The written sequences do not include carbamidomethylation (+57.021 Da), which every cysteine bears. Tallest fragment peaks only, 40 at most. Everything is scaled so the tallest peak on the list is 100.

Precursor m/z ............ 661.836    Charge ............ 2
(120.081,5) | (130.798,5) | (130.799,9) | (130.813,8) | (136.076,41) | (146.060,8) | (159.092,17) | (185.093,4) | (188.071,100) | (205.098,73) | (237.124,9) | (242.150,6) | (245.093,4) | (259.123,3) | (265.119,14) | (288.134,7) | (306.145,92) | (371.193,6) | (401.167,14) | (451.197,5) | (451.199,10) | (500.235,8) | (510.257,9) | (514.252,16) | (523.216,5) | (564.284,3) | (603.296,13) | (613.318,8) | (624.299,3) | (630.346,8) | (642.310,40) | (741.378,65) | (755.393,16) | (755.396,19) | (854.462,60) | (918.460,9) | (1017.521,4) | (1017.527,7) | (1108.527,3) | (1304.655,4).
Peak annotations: 136.08 -> imm(Y) | 159.09 -> imm(W) | 185.09 -> int(PS) | 205.10 -> y1 | 237.12 -> int(YT-28) | 242.15 -> int(LQ) | 265.12 -> int(YT) | 288.13 -> y2-18 | 306.15 -> y2 | 371.19 -> b4 | 401.17 -> int(PSSE) | 451.20 -> y3-18 | 500.24 -> b5 | 514.25 -> int(PSSEL) | 564.28 -> y4-18 | 613.32 -> b6 | 642.31 -> int(PSSELQ) | 741.38 -> b7 | 854.46 -> b8 | 1017.53 -> b9 | 1108.53 -> y9-18
Sequence: VPSSELQIYTW
Reliability: almost certain
Could also be: none found
Modifications: none
Chemical formula: C62H91N13O19
Theoretical neutral mass: 1321.6554 Da
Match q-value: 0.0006
From protein: Histone deacetylase complex subunit SAP18 (SAP18, O00422)
Protein positions: 51-61
Protein's organism: Homo sapiens
Observed mass: 1321.657 Da

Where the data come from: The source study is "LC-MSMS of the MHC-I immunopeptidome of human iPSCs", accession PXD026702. The sample was obtained from Homo sapiens. The sample: strain: Fibro-iPSC; material: cells; treatment: interferon gamma; dose: 40 ng/mL; time: 72 hours; extract: MHC class I immunoprecipitation (W6/32). No protease was added before measurement. Instrument of acquisition: Q Exactive HF.